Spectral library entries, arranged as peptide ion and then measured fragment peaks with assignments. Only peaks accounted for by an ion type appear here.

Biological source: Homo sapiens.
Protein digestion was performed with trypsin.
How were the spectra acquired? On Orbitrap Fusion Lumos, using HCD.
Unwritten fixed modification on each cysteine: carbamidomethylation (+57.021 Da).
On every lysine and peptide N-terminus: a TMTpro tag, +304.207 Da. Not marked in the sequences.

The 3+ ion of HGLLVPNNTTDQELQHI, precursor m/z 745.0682
  110.071 [0.43] [imm(H)]
  212.103 [0.21] [PN internal]
  221.640 [0.12] [b1++]
  250.151 [0.31] [b2++]
  269.161 [0.36] [y2]
  305.214 [0.11] [cleaved tag]
  306.693 [0.93] [b3++]
  326.146 [0.14] [PNN internal]
  363.235 [0.64] [b4++]
  379.211 [0.14] [y3-H2O]
  380.193 [0.10] [y3-NH3]
  442.274 [0.19] [b1]
  499.295 [0.51] [b2]
  584.384 [0.19] [a3]
  612.379 [1.00] [b3]
  639.346 [0.08] [y5]
  697.468 [0.14] [a4]
  725.463 [0.87] [b4]
  767.407 [0.09] [y6]
  796.536 [0.11] [a5]
  824.532 [0.58] [b5]
  882.431 [0.11] [y7]
  983.475 [0.14] [y8]
  1084.526 [0.11] [y9]
  1198.571 [0.10] [y10]
  1409.666 [0.26] [y12]
Confidence in the match: 99%

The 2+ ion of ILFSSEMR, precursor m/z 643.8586
  120.081 [0.10] [imm(F)]
  158.092 [0.10] [y1-NH3]
  175.119 [0.51] [y1]
  289.133 [0.24] [y2-NH3]
  305.214 [0.18] [cleaved tag]
  306.159 [1.00] [y2]
  390.304 [0.23] [a1]
  418.299 [0.49] [b1]
  522.234 [0.04] [y4]
  531.383 [0.44] [b2]
  592.238 [0.05] [y5-NH3]
  609.266 [0.12] [y5]
  634.853 [0.16] [precursor-H2O++]
  678.451 [0.24] [b3]
  739.308 [0.06] [y6-NH3]
  747.471 [0.08] [b4-H2O]
  756.334 [0.21] [y6]
  765.483 [0.17] [b4]
  834.504 [0.13] [b5-H2O]
  852.392 [0.08] [y7-NH3]
  852.515 [0.14] [b5]
  869.418 [0.47] [y7]
  953.563 [0.09] [a6]
  963.547 [0.11] [b6-H2O]
  981.557 [0.42] [b6]
Confidence in the match: 99%

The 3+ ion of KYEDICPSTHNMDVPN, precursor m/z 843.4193
  110.072 [0.31] [imm(H)]
  213.087 [0.15] [y2-NH3]
  230.114 [1.00] [y2]
  329.182 [0.06] [y3]
  361.118 [0.06] [NMD internal]
  369.263 [0.07] [b1++]
  498.177 [0.20] [HNMD internal]
  515.316 [0.07] [b3++]
  537.242 [0.05] [PSTHN internal]
  572.829 [0.45] [b4++]
  629.372 [0.25] [b5++]
  709.387 [0.61] [b6++]
  737.518 [0.04] [b1]
  792.424 [0.09] [b8-H2O++]
  801.430 [0.18] [b8++]
  851.953 [0.20] [b9++]
  977.504 [0.06] [b11++]
  978.005 [0.10] [b11++ 13C]
  1100.537 [0.15] [b13++]
  1101.039 [0.34] [b13++ 13C]
  1144.650 [0.13] [b4]
  1257.735 [0.09] [b5]
  1417.765 [0.08] [b6]
Confidence in the match: 99%

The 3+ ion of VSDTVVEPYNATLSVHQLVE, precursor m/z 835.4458
  110.072 [0.14] [imm(H)]
  136.076 [0.14] [imm(Y)]
  148.061 [0.07] [y1]
  229.118 [0.08] [y2-H2O]
  233.129 [0.24] [PY-CO internal]
  247.129 [0.09] [y2]
  261.123 [0.08] [PY internal]
  266.125 [0.12] [HQ internal]
  305.215 [0.10] [cleaved tag]
  375.166 [0.19] [PYN internal]
  379.209 [0.08] [HQL internal]
  404.283 [0.23] [b1]
  446.204 [0.10] [PYNA internal]
  452.225 [0.07] [SVHQ internal]
  478.277 [0.08] [VHQL internal]
  491.316 [0.05] [b2]
  606.343 [0.27] [b3]
  625.331 [0.18] [y5]
  689.380 [0.28] [b4-H2O]
  707.390 [0.78] [b4]
  778.463 [0.10] [a5]
  788.448 [0.11] [b5-H2O]
  806.458 [1.00] [b5]
  811.430 [0.08] [y7]
  905.527 [0.40] [b6]
  1034.569 [0.63] [b7]
  1210.640 [0.08] [y11]
  1470.757 [0.06] [y13]
Confidence in the match: 99%